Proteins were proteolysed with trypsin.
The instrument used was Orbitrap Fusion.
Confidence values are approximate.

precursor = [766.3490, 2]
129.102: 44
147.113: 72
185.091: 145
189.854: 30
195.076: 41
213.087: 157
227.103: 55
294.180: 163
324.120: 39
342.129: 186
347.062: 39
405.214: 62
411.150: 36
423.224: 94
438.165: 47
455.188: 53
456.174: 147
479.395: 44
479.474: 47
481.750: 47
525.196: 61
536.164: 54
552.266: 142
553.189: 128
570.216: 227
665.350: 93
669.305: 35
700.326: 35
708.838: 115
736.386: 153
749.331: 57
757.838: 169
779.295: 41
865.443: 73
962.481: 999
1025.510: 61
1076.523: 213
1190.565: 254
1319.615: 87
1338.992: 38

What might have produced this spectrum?
DPENNPEALEEFK
Assignment confidence: 99%
Also possible: none close

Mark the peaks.
| m/z | ion |
|---|---|
| 129.10 | y(1)-H2O |
| 147.11 | y(1) |
| 185.09 | a(2) |
| 195.08 | b(2)-H2O |
| 213.09 | b(2) |
| 227.10 | internal PE |
| 294.18 | y(2) |
| 324.12 | b(3)-H2O |
| 342.13 | b(3) |
| 405.21 | y(3)-H2O |
| 423.22 | y(3) |
| 438.17 | b(4)-H2O |
| 455.19 | internal PENN |
| 456.17 | b(4) |
| 481.75 | y(8)^2 |
| 552.27 | y(4) |
| 553.19 | b(5)-NH3 |
| 570.22 | b(5) |
| 665.35 | y(5) |
| 669.31 | internal PEALEE |
| 700.33 | y(12)-NH3^2 |
| 708.84 | y(12)^2 |
| 736.39 | y(6) |
| 757.84 | precursor-NH3^2 |
| 779.30 | b(7)-NH3 |
| 962.48 | y(8) |
| 1076.52 | y(9) |
| 1190.57 | y(10) |
| 1319.62 | y(11) |

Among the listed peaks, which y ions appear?
y1, y2, y3, y4, y5, y6, y8, y9, y10, y11 and y12.

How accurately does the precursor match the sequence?
Using the theoretical m/z of 766.3492, one obtains an error of -0.2 ppm.

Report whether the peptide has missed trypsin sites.
None were missed.

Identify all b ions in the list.
b2, b3, b4 and b5.